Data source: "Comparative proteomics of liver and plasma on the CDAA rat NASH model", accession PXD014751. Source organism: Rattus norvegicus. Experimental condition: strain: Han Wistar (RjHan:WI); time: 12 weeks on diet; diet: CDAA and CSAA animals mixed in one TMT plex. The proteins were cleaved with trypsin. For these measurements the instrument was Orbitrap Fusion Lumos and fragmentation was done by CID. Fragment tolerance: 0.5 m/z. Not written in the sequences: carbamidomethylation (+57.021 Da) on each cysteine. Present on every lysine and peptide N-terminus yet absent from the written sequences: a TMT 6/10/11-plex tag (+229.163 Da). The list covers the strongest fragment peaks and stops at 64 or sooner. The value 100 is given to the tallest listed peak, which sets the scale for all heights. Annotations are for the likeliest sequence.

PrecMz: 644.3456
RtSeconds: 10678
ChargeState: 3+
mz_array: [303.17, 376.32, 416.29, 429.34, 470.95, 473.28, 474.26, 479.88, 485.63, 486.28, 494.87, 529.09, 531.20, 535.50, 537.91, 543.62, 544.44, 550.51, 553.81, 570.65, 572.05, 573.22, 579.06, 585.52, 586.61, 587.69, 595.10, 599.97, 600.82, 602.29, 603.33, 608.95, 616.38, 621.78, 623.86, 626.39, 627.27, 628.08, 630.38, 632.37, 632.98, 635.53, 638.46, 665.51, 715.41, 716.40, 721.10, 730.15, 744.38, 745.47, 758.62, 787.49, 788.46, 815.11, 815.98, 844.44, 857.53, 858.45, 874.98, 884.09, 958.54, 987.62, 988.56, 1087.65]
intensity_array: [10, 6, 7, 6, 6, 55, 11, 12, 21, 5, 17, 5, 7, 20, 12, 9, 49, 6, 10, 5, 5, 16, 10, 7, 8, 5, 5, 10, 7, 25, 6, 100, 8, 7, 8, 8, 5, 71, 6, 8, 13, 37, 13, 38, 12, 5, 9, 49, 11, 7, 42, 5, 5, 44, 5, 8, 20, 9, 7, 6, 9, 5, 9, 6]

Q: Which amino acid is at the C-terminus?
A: Arginine (R)

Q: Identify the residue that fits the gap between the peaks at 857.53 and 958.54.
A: Here the gap is 101.01, a match for threonine (T) with its residue mass of 101.05.

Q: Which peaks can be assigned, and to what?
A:
303.17	y2+
416.29	y3+
470.95	b7-H2O++
473.28	y4+
474.26	y4+ isotope
479.88	b7++
535.50	b8-H2O++
537.91	y9++
544.44	b8++
599.97	b9-H2O++
602.29	y5+
608.95	b9++
638.46	parent-H2O+++
665.51	b10++
715.41	y6+
721.10	b11-H2O++
730.15	b11++
744.38	b5+
758.62	b12++
815.11	b13++
844.44	y7+
857.53	b6+
858.45	b6+ isotope
958.54	b7+
1087.65	b8+

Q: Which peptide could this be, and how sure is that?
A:
- ETNGLLTEELEGLQR, probability 99%

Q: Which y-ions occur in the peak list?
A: y2, y3, y4, y5, y6, y7 and y9.

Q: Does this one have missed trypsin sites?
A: No, none.

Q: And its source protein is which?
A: Mitotic arrest deficient 1 like 1 (Mad1l1, A0A8I6A596), residues 323 to 337 (other genes whose proteins hold it: 1).